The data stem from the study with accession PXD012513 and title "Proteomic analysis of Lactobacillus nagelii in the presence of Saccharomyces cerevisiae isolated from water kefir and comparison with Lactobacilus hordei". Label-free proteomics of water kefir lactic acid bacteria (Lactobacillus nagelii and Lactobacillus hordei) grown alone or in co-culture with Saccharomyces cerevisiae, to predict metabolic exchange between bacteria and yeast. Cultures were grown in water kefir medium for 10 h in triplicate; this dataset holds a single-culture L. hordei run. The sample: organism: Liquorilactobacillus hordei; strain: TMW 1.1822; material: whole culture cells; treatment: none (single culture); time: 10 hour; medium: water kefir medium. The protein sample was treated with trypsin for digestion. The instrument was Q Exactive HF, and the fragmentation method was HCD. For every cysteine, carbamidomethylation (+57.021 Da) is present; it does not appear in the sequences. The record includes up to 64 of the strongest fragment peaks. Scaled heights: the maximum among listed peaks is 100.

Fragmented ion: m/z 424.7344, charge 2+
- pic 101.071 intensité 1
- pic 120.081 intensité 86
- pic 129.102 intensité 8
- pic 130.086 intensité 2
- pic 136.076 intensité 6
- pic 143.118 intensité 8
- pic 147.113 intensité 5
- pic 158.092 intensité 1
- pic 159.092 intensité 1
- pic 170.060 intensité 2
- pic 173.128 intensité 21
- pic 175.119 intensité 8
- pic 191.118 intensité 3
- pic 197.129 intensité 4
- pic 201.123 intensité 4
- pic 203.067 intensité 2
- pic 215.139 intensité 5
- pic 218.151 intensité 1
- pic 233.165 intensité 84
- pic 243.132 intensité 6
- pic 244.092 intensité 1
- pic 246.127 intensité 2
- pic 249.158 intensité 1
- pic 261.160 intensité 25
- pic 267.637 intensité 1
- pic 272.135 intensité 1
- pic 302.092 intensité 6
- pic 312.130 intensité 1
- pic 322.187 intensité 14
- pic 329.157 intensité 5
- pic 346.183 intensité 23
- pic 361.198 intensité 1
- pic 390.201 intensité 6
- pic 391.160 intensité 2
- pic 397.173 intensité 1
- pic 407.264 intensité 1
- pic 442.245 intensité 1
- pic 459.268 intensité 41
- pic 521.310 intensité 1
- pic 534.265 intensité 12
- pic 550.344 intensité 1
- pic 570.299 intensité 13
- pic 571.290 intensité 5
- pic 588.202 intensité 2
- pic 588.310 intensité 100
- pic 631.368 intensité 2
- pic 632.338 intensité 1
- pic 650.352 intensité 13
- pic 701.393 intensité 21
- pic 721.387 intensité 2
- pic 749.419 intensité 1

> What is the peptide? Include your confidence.
FLEIGNR, 0.99

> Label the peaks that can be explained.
{"imm. F": 120.081, "y1-17": 158.092, "y1": 175.119, "int LE-28": 215.139, "a2": 233.165, "int LE": 243.132, "b2": 261.160, "y2-17": 272.135, "y3-17": 329.157, "y3": 346.183, "b3": 390.201, "y4-17": 442.245, "y4": 459.268, "y5-18": 570.299, "y5": 588.310, "y6": 701.393}

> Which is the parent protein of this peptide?
Dipeptidase PepV (BSQ49_08040, A0A3Q8CKJ9, Liquorilactobacillus hordei), residues 52 to 58.

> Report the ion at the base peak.
For m/z 588.310, the assignment is y5: the last 5 residues (EIGNR), charge 1+.